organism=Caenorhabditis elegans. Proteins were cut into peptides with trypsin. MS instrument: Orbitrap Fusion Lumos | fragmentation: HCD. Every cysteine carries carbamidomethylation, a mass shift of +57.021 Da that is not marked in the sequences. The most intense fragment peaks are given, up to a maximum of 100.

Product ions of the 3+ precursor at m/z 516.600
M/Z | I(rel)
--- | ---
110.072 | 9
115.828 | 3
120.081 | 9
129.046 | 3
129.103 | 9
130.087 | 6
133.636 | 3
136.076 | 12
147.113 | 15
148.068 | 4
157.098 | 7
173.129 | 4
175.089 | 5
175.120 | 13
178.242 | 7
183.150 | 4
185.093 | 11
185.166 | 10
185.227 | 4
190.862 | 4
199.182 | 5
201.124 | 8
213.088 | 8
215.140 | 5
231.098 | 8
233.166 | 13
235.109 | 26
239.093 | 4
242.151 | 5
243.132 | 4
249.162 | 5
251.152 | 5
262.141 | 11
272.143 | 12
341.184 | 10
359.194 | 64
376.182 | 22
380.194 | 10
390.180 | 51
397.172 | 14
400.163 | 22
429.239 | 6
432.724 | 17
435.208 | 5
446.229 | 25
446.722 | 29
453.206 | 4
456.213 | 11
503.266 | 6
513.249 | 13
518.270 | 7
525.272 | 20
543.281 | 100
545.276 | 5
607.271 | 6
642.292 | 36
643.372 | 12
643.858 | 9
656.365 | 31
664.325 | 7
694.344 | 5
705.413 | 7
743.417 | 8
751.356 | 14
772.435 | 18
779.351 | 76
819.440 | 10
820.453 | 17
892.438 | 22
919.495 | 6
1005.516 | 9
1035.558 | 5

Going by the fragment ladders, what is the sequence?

The neutral mass calculated from the precursor m/z 516.600 and charge 3+ is 1546.778 Da.

y series from the C-terminal end, starting value H2O + H+ (19.018):
y1 147.113: +128.095 = K
y2 262.141: +115.028 = D
y3 359.194: +97.053 = P
y4 446.229: +87.035 = S
y5 543.281: +97.052 = P
y6 656.365: +113.084 = L/I
y 1035.558: +379.193 = unidentified residues
Remaining mass between the last y ion and MH+: 512.23 = unidentified residues

b series (read from the N-terminus; start 1.007, a proton):
b 400.163: +399.156 = unidentified residues
b 513.249: +113.086 = L/I
b 642.292: +129.043 = E
b 779.351: +137.059 = H
b 892.438: +113.087 = L/I
b 1005.516: +113.078 = L/I

Together the steps give {399.156}LEHLLPSPDK, with each open stretch written as its mass. Leu and Ile weigh the same, so both are written L.

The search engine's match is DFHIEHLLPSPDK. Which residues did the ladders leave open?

- DFH: calculated 399.154, observed 399.156
Calculated mass 1546.778 Da; observed 1546.778 Da.

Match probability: 99%
Interpreted peaks:
  110.072 imm H
  120.081 imm F
  129.103 y1-H2O+
  130.087 y1-NH3+
  147.113 y1+
  157.098 PS-CO internal
  185.093 PS internal
  213.088 PD internal
  235.109 a2+
  251.152 HI internal
  262.141 y2+
  272.143 y5++
  341.184 y3-H2O+
  359.194 y3+
  380.194 HIE internal
  390.180 b6++
  397.172 PSPD internal
  400.163 b3+
  429.239 y11+++
  446.229 y4+
  446.722 b7++
  503.266 b8++
  513.249 b4+
  525.272 y5-H2O+
  543.281 y5+
  642.292 b5+
  656.365 y6+
  751.356 a6+
  779.351 b6+
  892.438 b7+
  1005.516 b8+
  1035.558 y9+